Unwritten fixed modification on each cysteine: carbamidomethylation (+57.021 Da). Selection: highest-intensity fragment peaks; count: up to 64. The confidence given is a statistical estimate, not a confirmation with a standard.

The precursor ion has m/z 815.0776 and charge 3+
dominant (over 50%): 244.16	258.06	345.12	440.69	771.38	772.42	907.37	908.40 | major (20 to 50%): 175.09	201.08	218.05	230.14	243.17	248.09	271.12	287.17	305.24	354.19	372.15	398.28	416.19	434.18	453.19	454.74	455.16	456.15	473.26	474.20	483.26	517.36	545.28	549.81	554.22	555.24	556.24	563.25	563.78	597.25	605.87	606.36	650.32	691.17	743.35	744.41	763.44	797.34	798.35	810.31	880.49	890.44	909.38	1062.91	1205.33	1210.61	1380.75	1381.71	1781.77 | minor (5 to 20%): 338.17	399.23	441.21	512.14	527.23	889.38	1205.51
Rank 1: KIRFPEHCGIGIKPCSEEGTK
Confidence: secure, 99%
Molecular formula: C105H171N31O32S2; Calculated monoisotopic mass: 2442.2148 Da; Backbone bonds with an ion: 14 of 20; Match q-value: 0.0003; Observed mass: 2442.211 Da
Peaks accounted for:
y4 2+: 218.05
y2-H2O: 230.14
y2: 248.09
y3-H2O: 287.17
y3: 305.24
b3: 398.28
y4-H2O: 416.19
y4: 434.18
b7 2+: 455.16
a4: 517.36
b4-H2O: 527.23
b4: 545.28
y5: 563.25
b9 2+: 563.78
y6: 650.32
b6: 771.38
y20 3+: 772.42
y7: 810.31
a7: 880.49
y8-H2O: 889.38
b7-H2O: 890.44
y8: 907.37
y11: 1205.51

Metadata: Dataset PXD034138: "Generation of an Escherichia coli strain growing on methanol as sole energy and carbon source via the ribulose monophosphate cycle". The sample is from Escherichia coli. Sample details: material: cells. Cleavage enzyme: trypsin. Data acquired on Orbitrap Fusion Lumos. MS2 resolution: low (0.5 m/z tolerance).